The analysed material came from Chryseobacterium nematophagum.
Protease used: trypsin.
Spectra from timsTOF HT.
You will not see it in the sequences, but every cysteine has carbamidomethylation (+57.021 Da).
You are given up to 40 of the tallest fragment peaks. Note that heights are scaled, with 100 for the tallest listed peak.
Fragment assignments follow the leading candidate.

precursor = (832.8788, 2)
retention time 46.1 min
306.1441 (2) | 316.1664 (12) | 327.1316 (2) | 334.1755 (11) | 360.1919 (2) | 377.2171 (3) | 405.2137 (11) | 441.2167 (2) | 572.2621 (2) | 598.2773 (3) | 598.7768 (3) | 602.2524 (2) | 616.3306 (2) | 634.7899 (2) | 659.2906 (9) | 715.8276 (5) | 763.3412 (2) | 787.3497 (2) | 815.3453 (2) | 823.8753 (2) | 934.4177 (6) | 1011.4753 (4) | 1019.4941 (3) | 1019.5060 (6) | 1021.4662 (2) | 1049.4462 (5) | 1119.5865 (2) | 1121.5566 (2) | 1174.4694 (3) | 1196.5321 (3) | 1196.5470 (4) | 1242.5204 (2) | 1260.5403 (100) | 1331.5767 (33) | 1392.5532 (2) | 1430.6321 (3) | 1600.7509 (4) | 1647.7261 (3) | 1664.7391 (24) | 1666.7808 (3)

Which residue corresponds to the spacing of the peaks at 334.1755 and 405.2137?
Here the gap is 71.0382, a match for alanine (A) with its residue mass of 71.0371.

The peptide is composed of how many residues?
A total of 14 residues.

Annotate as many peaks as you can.
441.2167 y3 +M(+15.99)FK, 572.2621 y4 +M, 659.2906 y5 +S, 787.3497 y6 +Q, 934.4177 y7 +F, 1049.4462 y8 +D, 1260.5403 y10 +PN, 1331.5767 y11 +A, 715.8276 y12++ +V, 334.1755 b3 +FSV, 405.2137 b4 +A, 1196.5470 y10-CH4SO, 1242.5204 y10-H2O, 316.1664 b3-H2O, 377.2171 a4, 823.8753 precursor-H2O++, 1664.7391 precursor, 327.1316 internal PND

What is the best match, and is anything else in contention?
FSVAPNDFQSMM(+15.99)FK
Chance of being right: 95%
Other contenders: FSVAPNDFQSM(+15.99)MFK (5%)
Too few site-determining ions to place the modification firmly.